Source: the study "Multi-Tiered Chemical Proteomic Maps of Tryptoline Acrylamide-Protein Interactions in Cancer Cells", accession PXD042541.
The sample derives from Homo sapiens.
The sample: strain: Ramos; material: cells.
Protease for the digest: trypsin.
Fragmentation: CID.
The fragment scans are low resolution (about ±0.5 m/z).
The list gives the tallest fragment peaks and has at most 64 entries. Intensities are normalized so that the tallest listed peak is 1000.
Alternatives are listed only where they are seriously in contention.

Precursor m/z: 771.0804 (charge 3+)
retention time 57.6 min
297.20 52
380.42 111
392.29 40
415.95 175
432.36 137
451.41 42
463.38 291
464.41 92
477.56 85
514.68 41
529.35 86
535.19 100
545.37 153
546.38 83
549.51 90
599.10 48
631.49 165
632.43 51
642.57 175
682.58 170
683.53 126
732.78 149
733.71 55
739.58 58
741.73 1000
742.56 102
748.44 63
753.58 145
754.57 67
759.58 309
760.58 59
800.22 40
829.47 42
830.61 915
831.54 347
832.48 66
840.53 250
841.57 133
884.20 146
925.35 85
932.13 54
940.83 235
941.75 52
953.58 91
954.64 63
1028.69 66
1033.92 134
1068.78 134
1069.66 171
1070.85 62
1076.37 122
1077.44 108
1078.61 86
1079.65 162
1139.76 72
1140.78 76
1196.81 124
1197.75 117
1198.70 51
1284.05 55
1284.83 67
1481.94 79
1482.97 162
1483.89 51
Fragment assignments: y3 (432.36); y4 (545.37); y5 (682.58); y6 (753.58); y7 (840.53); y8 (953.58); y8++ (477.56); y9 (1068.78); y9++ (535.19); y10 (1139.76); y11 (1196.81); y11++ (599.10); y12++ (642.57); y14 (1481.94); y14++ (741.73); y18++ (925.35); b1 (392.29); b2 (463.38); b4 (631.49); b5 (759.58); b6 (830.61); b6++ (415.95); b8 (1028.69); b16++ (884.20); b17++ (940.83); b18++ (1033.92); b2 isotope (464.41); b4 isotope (632.43); y6 isotope (754.57); b5 isotope (760.58); b6 isotope (831.54); y7 isotope (841.57); y8 isotope (954.64); y11 isotope (1197.75)
Peptide candidates:
#1 [+304.2071]-SAPAQAPTSGADLSAHLWAR 0.99
Mods: a TMTpro tag on the N-terminus | Theoretical neutral mass: 2310.2041 Da | Mass error: +6.6 ppm | Explained intensity: 72% | Taxon: Homo sapiens | Neutral mass: 2310.219 Da | Stretches of unproven order: P3-A4, P7-T8, A19-R20